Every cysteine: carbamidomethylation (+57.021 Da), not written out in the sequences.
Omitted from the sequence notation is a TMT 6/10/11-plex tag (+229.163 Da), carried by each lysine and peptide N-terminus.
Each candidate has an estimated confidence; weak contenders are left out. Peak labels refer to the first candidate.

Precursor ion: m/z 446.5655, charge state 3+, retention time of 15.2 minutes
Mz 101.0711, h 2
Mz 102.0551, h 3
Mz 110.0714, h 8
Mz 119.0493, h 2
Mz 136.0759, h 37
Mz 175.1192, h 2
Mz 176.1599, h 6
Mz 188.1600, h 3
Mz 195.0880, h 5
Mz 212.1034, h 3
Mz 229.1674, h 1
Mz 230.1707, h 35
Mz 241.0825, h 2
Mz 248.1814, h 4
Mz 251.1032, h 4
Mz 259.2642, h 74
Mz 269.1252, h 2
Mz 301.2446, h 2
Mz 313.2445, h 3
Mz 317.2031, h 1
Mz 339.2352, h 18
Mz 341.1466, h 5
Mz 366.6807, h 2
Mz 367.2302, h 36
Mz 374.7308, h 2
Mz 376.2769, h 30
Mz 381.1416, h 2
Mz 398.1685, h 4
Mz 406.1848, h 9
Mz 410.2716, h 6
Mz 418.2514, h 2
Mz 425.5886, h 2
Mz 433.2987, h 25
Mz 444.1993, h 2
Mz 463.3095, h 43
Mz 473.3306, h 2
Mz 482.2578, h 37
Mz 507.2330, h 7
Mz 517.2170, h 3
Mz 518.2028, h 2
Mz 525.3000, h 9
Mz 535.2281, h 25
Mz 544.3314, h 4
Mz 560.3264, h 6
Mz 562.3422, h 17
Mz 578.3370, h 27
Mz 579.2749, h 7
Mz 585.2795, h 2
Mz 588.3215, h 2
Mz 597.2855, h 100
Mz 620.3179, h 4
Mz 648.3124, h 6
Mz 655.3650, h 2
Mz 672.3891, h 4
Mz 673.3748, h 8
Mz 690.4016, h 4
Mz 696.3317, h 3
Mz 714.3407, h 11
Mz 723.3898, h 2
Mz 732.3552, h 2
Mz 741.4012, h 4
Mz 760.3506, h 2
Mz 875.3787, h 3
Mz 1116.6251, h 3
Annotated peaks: 376.2769 (y(1) +K); 463.3095 (y(2) +S); 578.3370 (y(3) +D); 741.4012 (y(4) +Y); 367.2302 (b(1) +H); 482.2578 (b(2) +D); 597.2855 (b(3) +D); 760.3506 (b(4) +Y); 875.3787 (b(5) +D); 560.3264 (y(3)-H2O); 723.3898 (y(4)-H2O); 579.2749 (b(3)-H2O); 339.2352 (a(1)); 732.3552 (a(4)); 110.0714 (immonium H); 136.0759 (immonium Y); 230.1707 (cleaved tag)
Call: HDDYDSK
Reliability: strong
Formula: C52[13C]8H90N12[15N]2O20
Monoisotopic mass: 1336.6665 Da
Taxon: Bacillus subtilis
Precursor neutral mass: 1336.675 Da

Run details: The material is from Bacillus subtilis PY79. For digestion, trypsin was used. For these measurements the instrument was Orbitrap Fusion.